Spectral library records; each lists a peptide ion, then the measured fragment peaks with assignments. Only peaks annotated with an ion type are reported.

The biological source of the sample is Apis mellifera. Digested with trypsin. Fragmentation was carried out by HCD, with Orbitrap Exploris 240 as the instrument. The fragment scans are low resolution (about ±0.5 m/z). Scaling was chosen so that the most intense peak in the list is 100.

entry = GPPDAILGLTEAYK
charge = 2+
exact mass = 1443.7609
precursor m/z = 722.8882
|mass/charge|int|annotation|
|---:|---:|---:|
|127.22|100|a2|
|129.18|35|y1-H2O|
|136.14|97|Imm-Y|
|147.26|41|y1|
|155.13|60|b2|
|310.20|33|y2|
|381.29|32|y3|
|438.21|23|b5|
|510.34|23|y4|
|611.39|24|y5|
|781.48|31|y7|
|894.56|27|y8|
|1290.82|32|y12|
|1291.86|26|y12 isotope|
END
P(correct): 0.99

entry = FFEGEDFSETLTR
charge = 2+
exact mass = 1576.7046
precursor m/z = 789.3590
|mass/charge|int|annotation|
|---:|---:|---:|
|175.18|20|y1|
|259.19|8|y2-NH3|
|267.22|100|a2|
|276.23|12|y2|
|277.24|15|b2-H2O|
|295.16|25|b2|
|389.28|7|y3|
|490.32|20|y4|
|619.41|9|y5|
|706.50|19|y6|
|853.52|21|y7|
|968.56|16|y8|
|1097.52|6|y9|
|1154.63|21|y10|
|1266.68|11|y11-NH3|
|1267.59|7|y11-NH3 isotope|
|1283.74|13|y11|
|1284.72|39|b11-H2O|
|1285.66|15|b11-H2O isotope|
END
P(correct): 0.99